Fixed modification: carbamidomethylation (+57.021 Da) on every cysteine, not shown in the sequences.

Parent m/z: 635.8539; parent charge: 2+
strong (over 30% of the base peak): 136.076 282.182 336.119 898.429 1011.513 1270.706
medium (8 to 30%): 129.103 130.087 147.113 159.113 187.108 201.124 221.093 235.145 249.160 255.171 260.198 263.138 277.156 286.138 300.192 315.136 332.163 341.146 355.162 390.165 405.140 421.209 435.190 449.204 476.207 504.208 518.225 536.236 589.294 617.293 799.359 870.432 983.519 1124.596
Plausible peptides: no peptide assigned

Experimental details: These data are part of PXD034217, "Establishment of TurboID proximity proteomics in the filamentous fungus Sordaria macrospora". The origin of the sample is Sordaria macrospora. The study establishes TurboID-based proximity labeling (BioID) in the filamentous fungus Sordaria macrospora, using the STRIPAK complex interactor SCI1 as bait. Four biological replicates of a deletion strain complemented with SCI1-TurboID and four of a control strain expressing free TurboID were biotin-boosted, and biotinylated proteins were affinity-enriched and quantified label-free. Recorded for this sample: material: mycelium; medium: Sordaria Westergaard's medium with 50 nM biotin and 40 mg/L arginine; time: 4 days growth; treatment: biotin boost 10 µM, 30 min; extract: biotin affinity purification (Strep-Tactin). Cleaved with trypsin. The measurements were made on Q Exactive HF. The software merged each recognised isotope cluster into one peak at charge 1.